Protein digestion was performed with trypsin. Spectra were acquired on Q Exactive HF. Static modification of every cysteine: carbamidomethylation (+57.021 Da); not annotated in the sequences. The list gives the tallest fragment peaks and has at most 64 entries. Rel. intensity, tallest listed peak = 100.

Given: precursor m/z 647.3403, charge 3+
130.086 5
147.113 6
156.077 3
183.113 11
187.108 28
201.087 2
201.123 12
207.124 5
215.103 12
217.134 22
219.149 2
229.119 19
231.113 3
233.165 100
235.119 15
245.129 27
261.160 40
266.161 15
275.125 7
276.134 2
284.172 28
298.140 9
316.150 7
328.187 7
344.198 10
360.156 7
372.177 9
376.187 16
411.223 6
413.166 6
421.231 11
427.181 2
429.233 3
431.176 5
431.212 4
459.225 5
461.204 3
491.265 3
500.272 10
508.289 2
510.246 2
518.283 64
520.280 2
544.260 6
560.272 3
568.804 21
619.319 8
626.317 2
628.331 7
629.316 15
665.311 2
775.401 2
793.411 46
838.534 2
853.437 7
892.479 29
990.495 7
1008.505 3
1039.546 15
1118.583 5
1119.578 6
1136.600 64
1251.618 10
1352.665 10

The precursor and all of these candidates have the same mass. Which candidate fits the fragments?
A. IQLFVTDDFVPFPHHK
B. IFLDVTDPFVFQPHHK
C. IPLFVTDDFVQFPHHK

Option B, IFLDVTDPFVFQPHHK.

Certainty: 99%
Ion assignments: 147.113 (y1), 284.172 (y2), 421.231 (y3), 518.283 (y4), 793.411 (y6), 892.479 (y7), 1039.546 (y8), 520.280 (y8++), 1136.600 (y9), 568.804 (y9++), 1251.618 (y10), 626.317 (y10++), 1352.665 (y11), 261.160 (b2), 130.086 (y1-NH3), 266.161 (y2-H2O), 500.272 (y4-H2O), 629.316 (y5-NH3), 1119.578 (y9-NH3), 233.165 (a2), 183.113 (VT-H2O internal), 187.108 (DV-CO internal), 201.123 (VT internal), 207.124 (PH-CO internal), 215.103 (DV internal), 217.134 (PF-CO internal), 229.119 (LD internal), 235.119 (PH internal), 245.129 (PF internal), 275.125 (HH internal), 276.134 (FQ internal), 298.140 (DVT-H2O internal), 316.150 (DVT internal), 328.187 (LDV internal), 344.198 (PFV internal), 360.156 (DPF internal), 372.177 (PHH internal), 376.187 (FLD internal), 429.233 (LDVT internal), 431.176 (DVTD internal), 459.225 (DPFV internal), 461.204 (TDPF internal), 491.265 (PFVF internal), 510.246 (FQPH internal)